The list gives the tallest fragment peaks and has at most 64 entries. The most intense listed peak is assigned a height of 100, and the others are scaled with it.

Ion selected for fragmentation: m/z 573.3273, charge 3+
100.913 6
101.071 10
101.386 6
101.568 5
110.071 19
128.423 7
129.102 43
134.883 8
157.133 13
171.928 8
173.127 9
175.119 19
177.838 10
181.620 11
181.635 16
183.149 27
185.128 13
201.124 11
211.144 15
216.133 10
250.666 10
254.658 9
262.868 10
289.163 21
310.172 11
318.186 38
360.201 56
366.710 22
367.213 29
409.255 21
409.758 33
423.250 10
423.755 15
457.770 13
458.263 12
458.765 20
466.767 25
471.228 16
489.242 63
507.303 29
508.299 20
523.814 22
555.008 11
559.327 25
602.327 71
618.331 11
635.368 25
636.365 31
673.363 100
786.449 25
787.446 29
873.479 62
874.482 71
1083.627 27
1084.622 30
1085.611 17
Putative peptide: KAVAHQPISIAIEAGGR - very high, 99%
Modified residues: none
Share of listed intensity explained: 60%
Bonds covered: 11 of 16
Residues whose order the peaks leave open: K1-H5
Assignments: 101.07 = imm. Q | 110.07 = imm. H | 157.13 = IA-CO internal | 175.12 = y1 | 183.15 = PI-CO internal | 185.13 = IA internal | 201.12 = IS internal | 211.14 = PI internal | 289.16 = y3 | 318.19 = b6²⁺ | 360.20 = y4 | 366.71 = b7²⁺ | 423.25 = b8²⁺ | 457.77 = b9-H2O²⁺ | 458.26 = b9-NH3²⁺ | 466.77 = b9²⁺ | 471.23 = y5-H2O | 489.24 = y5 | 507.30 = b5 | 602.33 = y6 | 618.33 = b6-NH3 | 635.37 = b6 | 673.36 = y7 | 786.45 = y8 | 873.48 = y9 | 1083.63 = y11 | 1084.62 = y11 M+1

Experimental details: Species sampled: Arabidopsis thaliana. Sample details: genotype: DCS3 overexpression (HA tag); treatment: immunoprecipitation bait DCS3 (HA tag). The protease here was trypsin. Precursors were fragmented using HCD; instrument: Orbitrap Fusion.